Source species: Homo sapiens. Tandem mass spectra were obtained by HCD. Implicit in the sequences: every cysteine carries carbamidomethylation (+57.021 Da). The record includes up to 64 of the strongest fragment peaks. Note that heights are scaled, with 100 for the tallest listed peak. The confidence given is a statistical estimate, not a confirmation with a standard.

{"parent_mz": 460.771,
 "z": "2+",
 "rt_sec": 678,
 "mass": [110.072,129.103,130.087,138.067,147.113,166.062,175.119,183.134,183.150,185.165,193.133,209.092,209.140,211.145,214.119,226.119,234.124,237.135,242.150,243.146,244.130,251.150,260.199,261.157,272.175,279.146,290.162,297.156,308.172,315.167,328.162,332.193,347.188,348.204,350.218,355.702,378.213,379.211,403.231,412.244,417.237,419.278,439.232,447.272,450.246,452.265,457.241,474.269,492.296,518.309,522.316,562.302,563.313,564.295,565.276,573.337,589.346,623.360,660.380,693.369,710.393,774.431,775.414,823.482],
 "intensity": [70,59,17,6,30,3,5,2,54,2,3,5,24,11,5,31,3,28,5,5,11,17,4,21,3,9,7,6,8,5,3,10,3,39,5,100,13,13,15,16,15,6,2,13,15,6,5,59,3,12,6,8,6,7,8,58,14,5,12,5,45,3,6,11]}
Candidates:
  PLHVAAANK [99%]
Modified residues: none
Elemental formula: C41H69N13O11
Theoretical neutral mass: 919.5240 Da
Cleavages seen: 8 of 8
Taxon: Homo sapiens
Observed mass: 919.527 Da
Peak annotations: 110.072 -> imm H, 129.103 -> y1-H2O, 130.087 -> y1-NH3, 147.113 -> y1, 183.150 -> a2, 193.133 -> b2-H2O, 209.140 -> int. HV-CO, 211.145 -> b2, 214.119 -> int. AAA, 237.135 -> int. HV, 242.150 -> int. VAA, 243.146 -> y2-H2O, 244.130 -> y2-NH3, 251.150 -> int. LH, 261.157 -> y2, 308.172 -> int. HVA, 315.167 -> y3-NH3, 328.162 -> int. AAAN, 332.193 -> y3, 347.188 -> y7-NH3^2+, 348.204 -> b3, 350.218 -> int. LHV, 355.702 -> y7^2+, 379.211 -> int. HVAA, 403.231 -> y4, 412.244 -> y8^2+, 419.278 -> a4, 447.272 -> b4, 457.241 -> y5-NH3, 474.269 -> y5, 518.309 -> b5, 573.337 -> y6, 589.346 -> b6, 660.380 -> b7, 693.369 -> y7-NH3, 710.393 -> y7, 774.431 -> b8, 823.482 -> y8